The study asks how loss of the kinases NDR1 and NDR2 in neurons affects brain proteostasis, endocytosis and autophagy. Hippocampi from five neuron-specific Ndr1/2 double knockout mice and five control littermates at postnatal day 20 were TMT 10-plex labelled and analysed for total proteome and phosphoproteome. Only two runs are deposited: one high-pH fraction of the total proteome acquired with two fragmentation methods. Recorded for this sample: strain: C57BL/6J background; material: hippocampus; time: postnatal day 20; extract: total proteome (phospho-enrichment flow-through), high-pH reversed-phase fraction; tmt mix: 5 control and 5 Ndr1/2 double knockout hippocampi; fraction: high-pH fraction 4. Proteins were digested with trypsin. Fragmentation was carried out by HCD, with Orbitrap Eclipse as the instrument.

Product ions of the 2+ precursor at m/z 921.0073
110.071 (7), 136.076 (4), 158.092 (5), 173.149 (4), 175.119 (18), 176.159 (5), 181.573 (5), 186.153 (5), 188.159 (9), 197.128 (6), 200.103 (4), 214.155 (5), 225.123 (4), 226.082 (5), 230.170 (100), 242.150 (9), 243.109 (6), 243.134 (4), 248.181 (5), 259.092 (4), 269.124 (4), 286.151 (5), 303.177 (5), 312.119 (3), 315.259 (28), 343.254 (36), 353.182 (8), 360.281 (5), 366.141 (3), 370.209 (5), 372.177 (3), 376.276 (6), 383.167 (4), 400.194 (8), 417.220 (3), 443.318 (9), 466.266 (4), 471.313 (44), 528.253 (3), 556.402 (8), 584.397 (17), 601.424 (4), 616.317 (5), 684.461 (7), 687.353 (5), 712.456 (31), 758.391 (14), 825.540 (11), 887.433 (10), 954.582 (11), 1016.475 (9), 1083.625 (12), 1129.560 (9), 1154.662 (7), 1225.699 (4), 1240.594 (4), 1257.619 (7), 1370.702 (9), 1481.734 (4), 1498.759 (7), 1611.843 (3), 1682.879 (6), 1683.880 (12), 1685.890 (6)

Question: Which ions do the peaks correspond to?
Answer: y1-NH3 (158.092), y1 (175.119), internal-AQ (200.103), internal-QL-CO (214.155), internal-LE-H2O (225.123), tag ion (230.170), internal-QL (242.150), internal-QN (243.109), internal-LE (243.134), internal-EE (259.092), y2-NH3 (286.151), y2 (303.177), a1 (315.259), b1 (343.254), internal-QLQ (370.209), internal-LEE (372.177), y3-NH3 (400.194), y3 (417.220), a2 (443.318), b2 (471.313), y4-NH3 (528.253), a3 (556.402), b3 (584.397), y5 (616.317), a4 (684.461), y6 (687.353), b4 (712.456), y7 (758.391), b5 (825.540), y8 (887.433), b6 (954.582), y9 (1016.475), b7 (1083.625), y10 (1129.560), b8 (1154.662), b9 (1225.699), y11-NH3 (1240.594), y11 (1257.619), y12 (1370.702), y13-NH3 (1481.734), y13 (1498.759)

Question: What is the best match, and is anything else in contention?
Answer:
* [+229.1629]-LQLQLEEAAAQNQR - 99%

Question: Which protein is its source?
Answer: RUN domain-containing protein 3A (Rundc3a, O08576), residues 289 to 302.

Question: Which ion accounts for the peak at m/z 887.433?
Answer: The ion observed at m/z 887.433 is y8. It represents the last 8 residues (EAAAQNQR), charge 1+.

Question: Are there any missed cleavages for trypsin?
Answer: Zero.

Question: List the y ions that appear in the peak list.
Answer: y1, y2, y3, y5, y6, y7, y8, y9, y10, y11, y12 and y13.